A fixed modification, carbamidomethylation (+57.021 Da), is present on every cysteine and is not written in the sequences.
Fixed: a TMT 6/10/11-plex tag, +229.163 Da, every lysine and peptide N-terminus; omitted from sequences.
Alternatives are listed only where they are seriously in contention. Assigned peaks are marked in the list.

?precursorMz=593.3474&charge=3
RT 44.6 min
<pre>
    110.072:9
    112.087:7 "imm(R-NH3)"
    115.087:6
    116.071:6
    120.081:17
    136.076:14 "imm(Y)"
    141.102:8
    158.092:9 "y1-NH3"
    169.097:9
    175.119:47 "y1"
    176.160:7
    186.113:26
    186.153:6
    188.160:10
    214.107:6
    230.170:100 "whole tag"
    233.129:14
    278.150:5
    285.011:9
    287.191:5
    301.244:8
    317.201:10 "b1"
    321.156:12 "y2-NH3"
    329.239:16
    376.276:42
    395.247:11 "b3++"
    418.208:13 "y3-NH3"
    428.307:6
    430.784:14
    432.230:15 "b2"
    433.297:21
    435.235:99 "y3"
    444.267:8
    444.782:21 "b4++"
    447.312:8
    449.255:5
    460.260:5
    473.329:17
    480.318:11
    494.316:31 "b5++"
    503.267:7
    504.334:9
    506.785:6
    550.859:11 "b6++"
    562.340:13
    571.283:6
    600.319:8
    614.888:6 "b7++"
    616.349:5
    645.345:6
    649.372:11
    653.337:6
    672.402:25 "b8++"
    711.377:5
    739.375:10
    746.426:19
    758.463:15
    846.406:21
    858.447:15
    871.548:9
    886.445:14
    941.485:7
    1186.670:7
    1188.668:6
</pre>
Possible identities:
1. SDKVVIQDPYR (secure, 99%)
PTMs: only the fixed ones
Formula: C74[13C]8H134N18[15N]2O23
Precursor mass error: +3.6 ppm
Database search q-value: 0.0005
Protein's organism: Mus musculus
Neutral mass: 1777.020 Da

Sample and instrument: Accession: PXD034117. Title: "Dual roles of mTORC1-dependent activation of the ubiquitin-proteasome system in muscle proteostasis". The sample is from Mus musculus. Digestion of the proteins employed trypsin. Data acquired on Q Exactive HF.